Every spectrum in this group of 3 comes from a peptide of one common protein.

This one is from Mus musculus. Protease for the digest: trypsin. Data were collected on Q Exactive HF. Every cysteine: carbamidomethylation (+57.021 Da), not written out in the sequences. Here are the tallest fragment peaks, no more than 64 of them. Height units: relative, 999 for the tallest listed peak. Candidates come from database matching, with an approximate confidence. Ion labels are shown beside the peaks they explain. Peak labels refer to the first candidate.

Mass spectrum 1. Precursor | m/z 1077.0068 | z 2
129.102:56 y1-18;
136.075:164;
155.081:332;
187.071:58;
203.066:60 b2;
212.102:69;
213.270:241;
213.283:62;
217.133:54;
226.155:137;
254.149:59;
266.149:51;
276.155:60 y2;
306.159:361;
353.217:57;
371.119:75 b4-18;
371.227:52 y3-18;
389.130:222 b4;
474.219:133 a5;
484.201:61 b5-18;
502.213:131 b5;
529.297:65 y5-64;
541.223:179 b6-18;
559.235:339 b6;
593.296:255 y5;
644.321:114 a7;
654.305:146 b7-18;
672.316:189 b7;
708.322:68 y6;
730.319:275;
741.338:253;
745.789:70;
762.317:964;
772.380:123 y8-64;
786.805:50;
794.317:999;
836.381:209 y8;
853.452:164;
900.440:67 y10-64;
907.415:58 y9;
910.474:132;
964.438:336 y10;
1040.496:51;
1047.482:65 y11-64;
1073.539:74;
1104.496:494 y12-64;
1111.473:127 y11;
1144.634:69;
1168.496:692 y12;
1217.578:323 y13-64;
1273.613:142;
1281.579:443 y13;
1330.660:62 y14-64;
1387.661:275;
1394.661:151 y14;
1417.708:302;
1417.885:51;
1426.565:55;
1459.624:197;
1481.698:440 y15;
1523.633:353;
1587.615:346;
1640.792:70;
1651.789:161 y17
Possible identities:
1) DSEGLGISIIGM(ox)GAGADM(ox)GLEK, probability 0.99
Likely co-fragmented peptide: FPPLGGGGGIGYEANPGVPPATM(ox)SGSM(ox)MGSDMR, 3+, precursor 1076.48. Ions: y2 306.159, b10 853.452, b11 910.474, b12 1073.539, b14 1273.613, b15 1387.661, y15 1587.615

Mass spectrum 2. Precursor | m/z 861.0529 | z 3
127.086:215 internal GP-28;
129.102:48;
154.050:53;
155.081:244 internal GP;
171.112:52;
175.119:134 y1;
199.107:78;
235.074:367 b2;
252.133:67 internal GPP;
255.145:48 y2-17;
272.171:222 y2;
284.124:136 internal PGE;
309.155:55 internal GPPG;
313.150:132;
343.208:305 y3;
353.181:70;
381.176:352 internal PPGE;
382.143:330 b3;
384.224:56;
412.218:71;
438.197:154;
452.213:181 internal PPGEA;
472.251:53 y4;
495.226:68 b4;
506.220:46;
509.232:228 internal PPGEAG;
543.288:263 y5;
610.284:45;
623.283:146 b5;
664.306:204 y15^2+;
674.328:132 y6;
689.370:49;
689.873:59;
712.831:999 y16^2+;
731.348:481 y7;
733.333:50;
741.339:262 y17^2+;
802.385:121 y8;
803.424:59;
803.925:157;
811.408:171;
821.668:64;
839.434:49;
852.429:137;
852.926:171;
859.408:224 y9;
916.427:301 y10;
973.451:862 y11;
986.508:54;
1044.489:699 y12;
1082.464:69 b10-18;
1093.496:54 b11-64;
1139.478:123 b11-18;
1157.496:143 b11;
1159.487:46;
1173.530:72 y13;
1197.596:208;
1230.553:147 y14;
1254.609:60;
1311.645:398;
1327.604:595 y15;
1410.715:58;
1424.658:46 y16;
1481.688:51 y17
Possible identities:
1) SM(ox)FLQM(ox)GTTAGPPGEAGGGAGMAEAPR, probability 0.99
Likely co-fragmented peptide: TPNVGGPGGPQVEWTAR, 2+, precursor 861.93. Ions: b2 199.107, b3 313.150, b4 412.218, y8 986.508, y11 1197.596, y13 1311.645, y14 1410.715

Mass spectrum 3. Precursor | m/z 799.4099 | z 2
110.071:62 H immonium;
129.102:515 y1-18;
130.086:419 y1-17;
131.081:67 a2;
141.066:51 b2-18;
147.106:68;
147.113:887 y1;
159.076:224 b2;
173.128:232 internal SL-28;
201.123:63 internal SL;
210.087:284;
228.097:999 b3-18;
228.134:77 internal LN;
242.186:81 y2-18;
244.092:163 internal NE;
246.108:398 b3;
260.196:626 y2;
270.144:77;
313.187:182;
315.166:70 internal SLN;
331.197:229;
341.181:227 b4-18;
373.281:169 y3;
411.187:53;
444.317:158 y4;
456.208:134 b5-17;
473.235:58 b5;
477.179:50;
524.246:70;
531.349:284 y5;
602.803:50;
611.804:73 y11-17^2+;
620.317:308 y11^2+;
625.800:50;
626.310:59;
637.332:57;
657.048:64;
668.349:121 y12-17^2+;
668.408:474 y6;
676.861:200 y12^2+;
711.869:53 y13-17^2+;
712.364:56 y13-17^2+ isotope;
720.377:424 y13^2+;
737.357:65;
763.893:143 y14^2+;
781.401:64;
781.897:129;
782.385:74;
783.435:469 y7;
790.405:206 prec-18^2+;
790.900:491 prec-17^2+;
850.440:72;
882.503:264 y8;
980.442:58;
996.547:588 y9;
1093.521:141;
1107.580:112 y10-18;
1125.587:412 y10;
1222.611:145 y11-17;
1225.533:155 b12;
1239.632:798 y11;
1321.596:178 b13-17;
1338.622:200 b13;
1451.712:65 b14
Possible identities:
1) ASSLNENVDHSALLK, probability 0.99

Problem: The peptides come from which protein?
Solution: Neurabin-2 (Ppp1r9b, Q6R891).

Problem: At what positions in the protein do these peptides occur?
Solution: SMFLQMGTTAGPPGEAGGGAGMAEAPR (59-85), ASSLNENVDHSALLK (98-112), DSEGLGISIIGMGAGADMGLEK (502-523).

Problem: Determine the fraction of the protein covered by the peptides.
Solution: The covered part amounts to 64 of 817 residues (8%).